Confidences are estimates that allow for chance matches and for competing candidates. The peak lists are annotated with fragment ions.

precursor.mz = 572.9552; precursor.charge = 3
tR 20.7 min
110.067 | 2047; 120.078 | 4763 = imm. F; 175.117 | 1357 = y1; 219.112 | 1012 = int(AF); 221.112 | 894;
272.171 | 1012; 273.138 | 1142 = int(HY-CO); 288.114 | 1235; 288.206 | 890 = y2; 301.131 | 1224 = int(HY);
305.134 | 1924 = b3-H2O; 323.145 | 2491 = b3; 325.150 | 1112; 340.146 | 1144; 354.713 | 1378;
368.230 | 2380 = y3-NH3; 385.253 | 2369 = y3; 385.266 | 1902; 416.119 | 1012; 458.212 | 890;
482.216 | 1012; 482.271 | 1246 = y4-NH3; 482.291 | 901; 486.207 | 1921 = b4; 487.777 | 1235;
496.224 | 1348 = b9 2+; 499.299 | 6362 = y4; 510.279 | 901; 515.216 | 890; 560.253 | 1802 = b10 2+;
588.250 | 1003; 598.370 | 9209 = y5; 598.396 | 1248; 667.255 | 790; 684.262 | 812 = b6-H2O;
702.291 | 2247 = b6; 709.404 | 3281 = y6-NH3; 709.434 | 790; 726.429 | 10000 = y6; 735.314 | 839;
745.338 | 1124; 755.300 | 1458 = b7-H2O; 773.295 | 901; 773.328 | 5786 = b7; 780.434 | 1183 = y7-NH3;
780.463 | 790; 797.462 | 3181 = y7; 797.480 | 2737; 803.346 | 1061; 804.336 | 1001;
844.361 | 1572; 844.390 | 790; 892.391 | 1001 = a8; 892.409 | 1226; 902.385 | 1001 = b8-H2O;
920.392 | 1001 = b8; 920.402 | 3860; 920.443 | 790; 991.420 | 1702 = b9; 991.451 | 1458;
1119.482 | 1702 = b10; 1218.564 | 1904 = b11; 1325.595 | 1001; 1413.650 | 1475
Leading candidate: GQHYTDAFAQVNPLR
Conf.: 99%
Runners-up: none found
Mods: none
Formula: C76H113N23O23
Calculated monoisotopic mass: 1715.8380 Da
Error: +3.4 ppm
Measured neutral mass: 1715.844 Da

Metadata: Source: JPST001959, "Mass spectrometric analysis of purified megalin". Sample species: Rattus rattus. Purified rat megalin preparation analysed by LC-MS/MS on a TripleTOF 5600. The sample: extract: purified megalin with co-purified proteins. Peptides were generated by digestion with trypsin. Tandem mass spectra were obtained on TripleTOF 5600.